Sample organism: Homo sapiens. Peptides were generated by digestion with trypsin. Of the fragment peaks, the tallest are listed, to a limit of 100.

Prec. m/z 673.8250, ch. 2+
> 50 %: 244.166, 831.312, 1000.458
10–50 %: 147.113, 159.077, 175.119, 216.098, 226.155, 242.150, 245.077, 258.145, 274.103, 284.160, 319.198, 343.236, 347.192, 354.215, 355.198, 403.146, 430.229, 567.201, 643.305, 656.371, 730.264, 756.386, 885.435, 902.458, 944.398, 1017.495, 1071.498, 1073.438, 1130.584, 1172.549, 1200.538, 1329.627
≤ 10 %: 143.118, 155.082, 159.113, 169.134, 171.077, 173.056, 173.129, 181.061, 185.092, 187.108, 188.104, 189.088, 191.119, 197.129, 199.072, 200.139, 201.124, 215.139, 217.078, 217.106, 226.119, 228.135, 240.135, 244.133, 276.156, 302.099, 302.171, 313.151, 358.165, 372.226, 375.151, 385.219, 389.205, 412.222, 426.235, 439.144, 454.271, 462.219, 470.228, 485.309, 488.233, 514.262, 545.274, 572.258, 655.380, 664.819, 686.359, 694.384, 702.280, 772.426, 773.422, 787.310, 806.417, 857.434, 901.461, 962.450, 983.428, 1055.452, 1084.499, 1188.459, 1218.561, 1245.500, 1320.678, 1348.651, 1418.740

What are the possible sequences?
  RLDEELEDAEK [99%]

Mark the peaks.
ion	m/z
y1	147.113
y2-H2O	258.145
y2	276.156
b5-H2O^2	313.151
y3	347.192
b3	385.219
y4	462.219
b4	514.262
b5	643.305
p-H2O^2	664.819
b6	756.386
a7	857.434
b7	885.435
b8-NH3	983.428
b8	1000.458
b9	1071.498
a10	1172.549
b10	1200.538